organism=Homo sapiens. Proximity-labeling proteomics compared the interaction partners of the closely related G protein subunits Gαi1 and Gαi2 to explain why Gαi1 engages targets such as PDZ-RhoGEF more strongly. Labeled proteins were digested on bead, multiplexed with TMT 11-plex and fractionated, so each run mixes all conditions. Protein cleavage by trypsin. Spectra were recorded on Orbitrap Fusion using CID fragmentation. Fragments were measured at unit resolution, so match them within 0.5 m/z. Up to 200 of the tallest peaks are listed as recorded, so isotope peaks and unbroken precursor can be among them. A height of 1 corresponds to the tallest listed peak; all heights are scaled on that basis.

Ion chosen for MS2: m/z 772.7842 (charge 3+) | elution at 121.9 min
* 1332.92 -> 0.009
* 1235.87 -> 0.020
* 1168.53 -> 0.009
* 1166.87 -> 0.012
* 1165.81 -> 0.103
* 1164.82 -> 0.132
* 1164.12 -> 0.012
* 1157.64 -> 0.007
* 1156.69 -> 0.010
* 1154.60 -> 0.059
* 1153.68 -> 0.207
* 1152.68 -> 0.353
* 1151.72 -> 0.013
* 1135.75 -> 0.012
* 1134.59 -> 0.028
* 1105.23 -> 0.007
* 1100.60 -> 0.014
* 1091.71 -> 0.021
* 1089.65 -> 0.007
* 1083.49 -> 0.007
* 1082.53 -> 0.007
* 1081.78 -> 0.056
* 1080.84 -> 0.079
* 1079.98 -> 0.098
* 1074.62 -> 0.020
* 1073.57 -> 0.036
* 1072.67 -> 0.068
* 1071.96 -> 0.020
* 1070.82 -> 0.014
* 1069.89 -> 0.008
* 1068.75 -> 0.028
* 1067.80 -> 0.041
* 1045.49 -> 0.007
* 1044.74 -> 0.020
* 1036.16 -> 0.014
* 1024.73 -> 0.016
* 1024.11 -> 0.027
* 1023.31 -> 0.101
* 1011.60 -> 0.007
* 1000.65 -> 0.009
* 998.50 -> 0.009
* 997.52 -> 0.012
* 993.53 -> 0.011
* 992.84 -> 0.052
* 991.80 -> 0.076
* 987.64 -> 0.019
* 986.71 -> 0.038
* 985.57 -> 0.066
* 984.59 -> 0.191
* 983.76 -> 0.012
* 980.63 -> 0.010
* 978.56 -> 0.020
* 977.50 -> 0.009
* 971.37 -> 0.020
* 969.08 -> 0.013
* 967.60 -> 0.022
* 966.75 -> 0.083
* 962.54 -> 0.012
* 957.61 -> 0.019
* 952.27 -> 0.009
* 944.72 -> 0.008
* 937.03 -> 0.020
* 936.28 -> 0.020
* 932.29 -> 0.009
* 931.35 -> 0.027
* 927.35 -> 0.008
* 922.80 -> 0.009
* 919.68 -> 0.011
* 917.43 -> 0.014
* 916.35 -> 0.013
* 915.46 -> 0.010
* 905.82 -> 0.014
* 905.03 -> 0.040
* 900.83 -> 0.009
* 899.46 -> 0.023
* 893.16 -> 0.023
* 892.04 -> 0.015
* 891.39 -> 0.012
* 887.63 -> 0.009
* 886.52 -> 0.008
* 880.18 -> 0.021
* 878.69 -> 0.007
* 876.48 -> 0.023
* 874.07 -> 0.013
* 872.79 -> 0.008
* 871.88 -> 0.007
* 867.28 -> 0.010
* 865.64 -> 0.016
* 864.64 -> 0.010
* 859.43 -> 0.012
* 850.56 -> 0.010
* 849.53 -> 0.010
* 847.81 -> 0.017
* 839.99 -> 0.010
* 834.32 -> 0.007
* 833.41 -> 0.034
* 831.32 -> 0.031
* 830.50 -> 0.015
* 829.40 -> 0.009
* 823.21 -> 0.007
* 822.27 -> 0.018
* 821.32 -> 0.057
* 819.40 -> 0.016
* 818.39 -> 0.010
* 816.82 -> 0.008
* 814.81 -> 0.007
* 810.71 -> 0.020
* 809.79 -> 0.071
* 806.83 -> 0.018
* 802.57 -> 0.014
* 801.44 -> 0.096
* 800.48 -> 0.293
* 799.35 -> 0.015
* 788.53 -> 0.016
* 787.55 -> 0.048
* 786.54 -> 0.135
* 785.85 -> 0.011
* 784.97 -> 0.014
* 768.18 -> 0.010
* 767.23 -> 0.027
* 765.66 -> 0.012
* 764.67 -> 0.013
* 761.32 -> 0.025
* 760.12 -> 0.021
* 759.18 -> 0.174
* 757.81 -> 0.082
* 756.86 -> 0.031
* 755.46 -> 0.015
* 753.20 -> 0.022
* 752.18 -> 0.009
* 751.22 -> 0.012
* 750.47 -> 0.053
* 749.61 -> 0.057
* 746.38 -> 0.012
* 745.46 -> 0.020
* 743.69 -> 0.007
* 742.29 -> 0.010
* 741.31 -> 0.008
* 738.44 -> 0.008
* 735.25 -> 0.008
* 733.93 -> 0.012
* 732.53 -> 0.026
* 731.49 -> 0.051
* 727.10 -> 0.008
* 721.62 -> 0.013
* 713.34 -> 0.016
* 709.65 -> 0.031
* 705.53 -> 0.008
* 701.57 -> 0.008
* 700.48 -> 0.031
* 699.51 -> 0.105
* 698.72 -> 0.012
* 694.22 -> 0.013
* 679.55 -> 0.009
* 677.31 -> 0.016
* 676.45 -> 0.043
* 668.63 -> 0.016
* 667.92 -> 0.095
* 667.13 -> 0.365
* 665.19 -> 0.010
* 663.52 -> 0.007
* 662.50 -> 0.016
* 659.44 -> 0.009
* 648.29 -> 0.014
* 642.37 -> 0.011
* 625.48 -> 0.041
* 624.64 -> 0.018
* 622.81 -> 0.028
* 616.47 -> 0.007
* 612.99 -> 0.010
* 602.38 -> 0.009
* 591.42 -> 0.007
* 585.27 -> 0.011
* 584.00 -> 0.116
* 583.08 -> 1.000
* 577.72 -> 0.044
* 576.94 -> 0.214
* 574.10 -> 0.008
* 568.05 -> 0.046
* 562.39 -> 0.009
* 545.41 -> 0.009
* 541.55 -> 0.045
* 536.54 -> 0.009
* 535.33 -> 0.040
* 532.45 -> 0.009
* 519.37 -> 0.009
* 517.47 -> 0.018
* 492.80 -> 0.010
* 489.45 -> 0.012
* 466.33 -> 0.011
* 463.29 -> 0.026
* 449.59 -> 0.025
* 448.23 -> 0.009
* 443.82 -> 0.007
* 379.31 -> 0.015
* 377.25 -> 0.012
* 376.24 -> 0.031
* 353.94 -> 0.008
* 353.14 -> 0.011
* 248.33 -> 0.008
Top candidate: [TMT6plex]-M[Oxidation]ASPPAPSPAPPAISPIIK[TMT6plex]
Estimated probability: 99%
Alternative assignments: none found
Modified residues: a TMT 6/10/11-plex tag on the N-terminus, oxidation on M1 and a TMT 6/10/11-plex tag on K19
Formula: C101[13C]8H180N22[15N]2O28S
Matched intensity: 50%
Source protein: Cdc42 effector protein 1 (CDC42EP1, Q00587)
Protein positions: 99-117
Protein's organism: Homo sapiens
Measured neutral mass: 2315.331 Da
Order not fixed by the main ion series: M1-S3, P4-A6, P7-S8, P9-A10, P12-I14, P16-I18
Annotated peaks: 583.08: y9²⁺; 667.13: y11²⁺; 1152.68: b10; 800.48: b6; 576.94: b10²⁺; 1153.68: b10 13C; 984.59: b8; 759.18: y13²⁺; 786.54: y5; 1164.82: y9; 699.51: y4; 1165.81: y9 13C; 801.44: b6 13C; 985.57: b8 13C; 787.55: y5 13C; 1067.80: y8; 625.48: b11²⁺; 535.33: b3; 376.24: y1; 1068.75: y8 13C; 1134.59: b10-H2O; 1135.75: b10-H2O 13C